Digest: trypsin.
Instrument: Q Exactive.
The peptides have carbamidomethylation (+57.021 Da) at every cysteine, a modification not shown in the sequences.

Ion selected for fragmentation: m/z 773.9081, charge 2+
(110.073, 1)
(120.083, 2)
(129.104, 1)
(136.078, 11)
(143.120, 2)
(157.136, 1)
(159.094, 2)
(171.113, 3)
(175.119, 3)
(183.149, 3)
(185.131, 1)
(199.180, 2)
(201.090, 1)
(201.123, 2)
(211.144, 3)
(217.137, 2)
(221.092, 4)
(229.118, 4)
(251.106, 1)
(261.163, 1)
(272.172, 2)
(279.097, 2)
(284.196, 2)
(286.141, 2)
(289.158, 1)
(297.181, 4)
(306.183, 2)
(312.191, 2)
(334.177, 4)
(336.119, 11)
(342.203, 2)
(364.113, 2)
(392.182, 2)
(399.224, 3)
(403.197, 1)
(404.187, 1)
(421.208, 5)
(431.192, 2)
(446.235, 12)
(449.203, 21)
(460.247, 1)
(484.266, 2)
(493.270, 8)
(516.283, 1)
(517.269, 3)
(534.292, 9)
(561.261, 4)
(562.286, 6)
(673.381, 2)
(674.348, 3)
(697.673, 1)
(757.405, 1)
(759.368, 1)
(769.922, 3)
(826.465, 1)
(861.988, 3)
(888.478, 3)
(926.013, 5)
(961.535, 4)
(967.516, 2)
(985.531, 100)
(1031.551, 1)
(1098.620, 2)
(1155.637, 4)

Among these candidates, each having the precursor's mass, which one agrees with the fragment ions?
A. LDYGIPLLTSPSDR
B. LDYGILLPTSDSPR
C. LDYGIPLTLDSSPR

C, sequence LDYGIPLTLDSSPR. b and y ions with a match: 11 for A, 12 for B and 14 for C.

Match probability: 0.99
Peak annotations: 136.078: Y immonium | 171.113: int(GI) | 175.119: y1 | 183.149: int(IP-CO) | 201.123: a2 | 211.144: int(IP) | 221.092: int(YG) | 229.118: b2 | 272.172: y2 | 279.097: int(DY) | 312.191: int(PLT) | 334.177: int(YGI) | 336.119: int(DYG) | 392.182: b3 | 421.208: a4 | 431.192: b4-H2O | 446.235: y4 | 449.203: b4 | 484.266: y9-H2O++ | 493.270: y9++ | 534.292: a5 | 561.261: y5 | 562.286: b5 | 674.348: y6 | 888.478: y8 | 967.516: y9-H2O | 985.531: y9 | 1098.620: y10 | 1155.637: y11